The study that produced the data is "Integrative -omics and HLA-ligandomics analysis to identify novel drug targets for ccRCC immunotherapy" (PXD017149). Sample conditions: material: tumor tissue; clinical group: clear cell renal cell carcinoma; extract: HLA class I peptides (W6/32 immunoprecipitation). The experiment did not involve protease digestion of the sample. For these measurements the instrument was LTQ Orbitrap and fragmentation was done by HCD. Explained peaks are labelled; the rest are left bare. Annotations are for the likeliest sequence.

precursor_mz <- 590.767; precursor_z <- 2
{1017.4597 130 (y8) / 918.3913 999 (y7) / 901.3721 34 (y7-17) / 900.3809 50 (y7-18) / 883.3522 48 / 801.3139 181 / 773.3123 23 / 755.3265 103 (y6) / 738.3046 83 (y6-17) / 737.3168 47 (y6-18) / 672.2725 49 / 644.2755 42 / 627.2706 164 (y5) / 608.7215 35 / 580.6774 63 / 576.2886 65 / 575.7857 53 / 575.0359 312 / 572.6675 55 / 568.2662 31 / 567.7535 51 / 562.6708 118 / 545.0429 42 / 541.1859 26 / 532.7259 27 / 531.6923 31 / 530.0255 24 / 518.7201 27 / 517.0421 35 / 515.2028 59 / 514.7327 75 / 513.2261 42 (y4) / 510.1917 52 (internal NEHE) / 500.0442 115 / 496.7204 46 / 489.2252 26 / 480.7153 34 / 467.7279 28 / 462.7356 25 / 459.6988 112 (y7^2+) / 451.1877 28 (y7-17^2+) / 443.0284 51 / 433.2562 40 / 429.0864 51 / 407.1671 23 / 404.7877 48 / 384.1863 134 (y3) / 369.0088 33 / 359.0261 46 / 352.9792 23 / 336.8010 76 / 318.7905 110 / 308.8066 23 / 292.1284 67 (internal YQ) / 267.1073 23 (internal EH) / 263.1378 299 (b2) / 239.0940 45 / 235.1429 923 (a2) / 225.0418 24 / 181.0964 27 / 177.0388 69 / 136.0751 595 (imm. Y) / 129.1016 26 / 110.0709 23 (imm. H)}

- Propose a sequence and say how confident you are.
  YVYQNEHEV
Confidence: near certain, 99%

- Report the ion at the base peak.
  The peak at m/z 918.3913 is the ion y7, which here means the last 7 residues (YQNEHEV), charge 1+.